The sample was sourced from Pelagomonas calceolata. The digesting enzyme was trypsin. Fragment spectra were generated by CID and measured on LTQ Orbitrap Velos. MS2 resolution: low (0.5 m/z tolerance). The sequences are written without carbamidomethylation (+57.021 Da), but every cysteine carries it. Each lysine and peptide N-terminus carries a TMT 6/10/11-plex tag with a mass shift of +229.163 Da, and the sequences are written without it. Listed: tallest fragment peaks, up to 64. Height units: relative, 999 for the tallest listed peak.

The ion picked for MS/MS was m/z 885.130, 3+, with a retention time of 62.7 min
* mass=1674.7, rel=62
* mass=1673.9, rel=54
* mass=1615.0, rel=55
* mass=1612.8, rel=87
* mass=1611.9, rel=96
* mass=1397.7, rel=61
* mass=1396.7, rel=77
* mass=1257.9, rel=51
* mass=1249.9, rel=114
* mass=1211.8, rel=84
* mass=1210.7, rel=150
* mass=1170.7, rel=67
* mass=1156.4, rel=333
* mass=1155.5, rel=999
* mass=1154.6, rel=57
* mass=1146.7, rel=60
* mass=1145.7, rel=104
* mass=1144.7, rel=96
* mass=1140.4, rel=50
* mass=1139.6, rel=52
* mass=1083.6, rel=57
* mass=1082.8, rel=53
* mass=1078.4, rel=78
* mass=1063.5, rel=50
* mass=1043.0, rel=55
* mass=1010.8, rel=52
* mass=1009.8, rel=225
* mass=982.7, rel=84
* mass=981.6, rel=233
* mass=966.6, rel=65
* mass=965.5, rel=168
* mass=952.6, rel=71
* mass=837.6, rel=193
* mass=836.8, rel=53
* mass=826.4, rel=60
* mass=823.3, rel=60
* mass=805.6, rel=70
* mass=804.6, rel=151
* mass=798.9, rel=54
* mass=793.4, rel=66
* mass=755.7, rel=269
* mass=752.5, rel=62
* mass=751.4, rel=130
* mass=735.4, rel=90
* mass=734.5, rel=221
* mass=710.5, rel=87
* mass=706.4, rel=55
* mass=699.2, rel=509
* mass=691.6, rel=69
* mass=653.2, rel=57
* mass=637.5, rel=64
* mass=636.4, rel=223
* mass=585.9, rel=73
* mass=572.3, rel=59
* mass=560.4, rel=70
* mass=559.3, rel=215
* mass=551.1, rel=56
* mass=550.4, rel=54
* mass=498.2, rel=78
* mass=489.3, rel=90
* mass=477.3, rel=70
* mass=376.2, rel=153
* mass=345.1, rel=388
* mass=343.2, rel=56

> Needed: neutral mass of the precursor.
Neutral mass: 2652.368 Da; formula: (m/z − 1.00728) × 3.

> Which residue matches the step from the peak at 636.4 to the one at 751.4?
Spacing 115.0 -> aspartate (D), residue mass 115.0.

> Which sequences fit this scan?
DPREDVASAPELYTEDFLK
Chance of being right: 0.99

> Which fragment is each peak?
345.1 b(1) | 376.2 y(1) | 489.3 y(2) | 550.4 b(8)^2 | 585.9 b(9)^2 | 636.4 y(3) | 637.5 y(3) M+1 | 699.2 b(11)^2 | 734.5 y(4)-17 | 735.4 y(4)-17 M+1 | 751.4 y(4) | 752.5 y(4) M+1 | 755.7 b(12)^2 | 981.6 y(6) | 982.7 y(6) M+1 | 1009.8 b(16)^2 | 1139.6 b(18)^2 | 1144.7 y(7) | 1155.5 y(18)^2 | 1170.7 b(9) | 1396.7 b(11) | 1397.7 b(11) M+1

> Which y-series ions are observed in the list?
y1, y2, y3, y4, y6, y7 and y18.

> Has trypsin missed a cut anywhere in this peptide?
1 missed, following R3.

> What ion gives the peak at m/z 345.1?
mz=345.1; ion=b(1); description=the first residue (D), charge 1+